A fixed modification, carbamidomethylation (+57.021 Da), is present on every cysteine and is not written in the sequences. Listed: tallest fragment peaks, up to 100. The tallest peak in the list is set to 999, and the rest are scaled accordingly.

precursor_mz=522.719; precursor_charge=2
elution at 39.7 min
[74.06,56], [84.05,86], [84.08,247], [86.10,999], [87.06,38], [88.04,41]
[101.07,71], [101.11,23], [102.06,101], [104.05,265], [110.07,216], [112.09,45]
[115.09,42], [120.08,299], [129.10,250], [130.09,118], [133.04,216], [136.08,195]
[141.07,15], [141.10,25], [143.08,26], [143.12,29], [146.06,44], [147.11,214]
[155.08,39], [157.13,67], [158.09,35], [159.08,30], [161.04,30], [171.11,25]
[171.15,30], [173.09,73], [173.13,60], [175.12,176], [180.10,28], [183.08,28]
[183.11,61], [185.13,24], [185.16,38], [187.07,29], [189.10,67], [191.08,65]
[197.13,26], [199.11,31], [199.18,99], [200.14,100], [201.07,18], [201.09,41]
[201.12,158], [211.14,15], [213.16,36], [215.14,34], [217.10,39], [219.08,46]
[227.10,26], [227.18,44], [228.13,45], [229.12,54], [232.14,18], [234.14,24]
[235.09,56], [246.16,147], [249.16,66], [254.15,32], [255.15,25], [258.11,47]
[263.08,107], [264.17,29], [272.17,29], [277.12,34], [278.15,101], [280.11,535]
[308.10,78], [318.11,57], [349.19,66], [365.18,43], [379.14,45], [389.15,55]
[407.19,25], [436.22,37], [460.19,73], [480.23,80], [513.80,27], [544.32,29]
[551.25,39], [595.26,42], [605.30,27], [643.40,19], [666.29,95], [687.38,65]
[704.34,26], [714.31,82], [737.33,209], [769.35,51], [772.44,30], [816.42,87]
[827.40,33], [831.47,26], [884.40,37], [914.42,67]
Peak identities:
| m/z | ion |
|---|---|
| 147.11 | y1 +K |
| 278.15 | y2 +M |
| 349.19 | y3 +A |
| 480.23 | y4 +M |
| 595.26 | y5 +D |
| 666.29 | y6 +A |
| 737.33 | y7 +A |
| 884.40 | y8 +F |
| 308.10 | b2 +CF |
| 379.14 | b3 +A |
| 129.10 | y1-18 |
| 130.09 | y1-17 |
| 133.04 | a1 |
| 280.11 | a2 |
| 258.11 | int(AAD) |
| 318.11 | int(ADM) |
| 389.15 | int(AADM) |
| 84.08 | imm. K-17 |
| 88.04 | imm. D |
| 101.11 | imm. K |
| 104.05 | imm. M |
| 120.08 | imm. F |
Candidates: {"CFAADMAMK": "very high, 99%"}
Mods: only the fixed ones
Chemical formula: C43H69N11O13S3
Calculated mass: 1043.4238 Da
Protein: Acyl-CoA dehydrogenase (MXAN_5921, Q1CZW5)
Location: 337-345
Protein's organism: Myxococcus xanthus
Observed mass: 1043.423 Da
Residues whose order the peaks leave open: none
Likely co-fragmented peptide: MSIYDASMK/2 at m/z 523.24, with b2 219.08, y3 365.18, y4 436.22, y5 551.25, y6 714.31, y7 827.40, y8 914.42

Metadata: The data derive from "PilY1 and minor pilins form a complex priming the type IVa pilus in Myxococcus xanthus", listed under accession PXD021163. This one is from Myxococcus xanthus DK 1622. Sample conditions: strain: DK1622 derivative. The digest was prepared with trypsin. Instrument of acquisition: Q Exactive.